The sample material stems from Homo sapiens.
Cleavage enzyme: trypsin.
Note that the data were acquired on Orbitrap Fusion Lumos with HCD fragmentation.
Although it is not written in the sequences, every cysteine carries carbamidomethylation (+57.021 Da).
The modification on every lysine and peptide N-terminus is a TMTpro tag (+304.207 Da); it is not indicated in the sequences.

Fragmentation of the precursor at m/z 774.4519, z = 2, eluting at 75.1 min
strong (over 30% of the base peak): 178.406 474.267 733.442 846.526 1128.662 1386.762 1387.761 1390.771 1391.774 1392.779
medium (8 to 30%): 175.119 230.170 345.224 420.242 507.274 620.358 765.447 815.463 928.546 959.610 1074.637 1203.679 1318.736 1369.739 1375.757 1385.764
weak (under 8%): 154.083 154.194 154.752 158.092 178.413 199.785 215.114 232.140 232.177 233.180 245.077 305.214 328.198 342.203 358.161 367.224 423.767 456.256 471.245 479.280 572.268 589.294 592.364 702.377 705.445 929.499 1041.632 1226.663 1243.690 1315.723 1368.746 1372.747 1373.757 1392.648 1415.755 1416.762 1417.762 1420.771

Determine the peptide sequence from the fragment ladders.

Precursor m/z 774.4519 at 2+ works out to 1546.889 Da neutral mass.

y-ion series, C-terminus onward, starting at 19.018 (water plus a proton):
y1 175.119: +156.101 = R
y2 232.140: +57.021 = G
y3 345.224: +113.084 = L/I
y4 474.267: +129.043 = E
y5 589.294: +115.027 = D
y6 702.377: +113.083 = L/I
y7 815.463: +113.086 = L/I
y8 928.546: +113.083 = L/I
y9 1041.632: +113.086 = L/I
y10 1128.662: +87.030 = S
Remaining mass between the last y ion and MH+: 419.23 = D with the terminal +304.21

b series (read from the N-terminus; start 1.007, a proton):
b1 420.242: +419.235 = D with the terminal +304.21
b2 507.274: +87.032 = S
b3 620.358: +113.084 = L/I
b4 733.442: +113.084 = L/I
b5 846.526: +113.084 = L/I
b6 959.610: +113.084 = L/I
b7 1074.637: +115.027 = D
b8 1203.679: +129.042 = E
Last b -> MH+ - H2O (whole peptide): 326.21 = a gap that this step does not resolve

It matches DSLIIIDELGR, which is 1546.889 Da by calculation. Telling L from I takes more than these masses.

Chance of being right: 0.99
Annotated peaks: 474.267 -> y4, 1128.662 -> y10, 733.442 -> b4, 846.526 -> b5, 345.224 -> y3, 1074.637 -> b7, 620.358 -> b3, 420.242 -> b1, 175.119 -> y1, 1203.679 -> b8, 928.546 -> y8, 815.463 -> y7, 765.447 -> p-H2O^2, 507.274 -> b2, 959.610 -> b6, 589.294 -> y5, 456.256 -> y4-H2O, 702.377 -> y6, 232.140 -> y2, 1041.632 -> y9, 592.364 -> a3, 215.114 -> y2-NH3, 158.092 -> y1-NH3, 471.245 -> int(IIDE), 572.268 -> y5-NH3, 305.214 -> tag ion, 328.198 -> y3-NH3, 342.203 -> int(IID), 358.161 -> int(IDE), 705.445 -> a4, 245.077 -> int(DE), 479.280 -> a2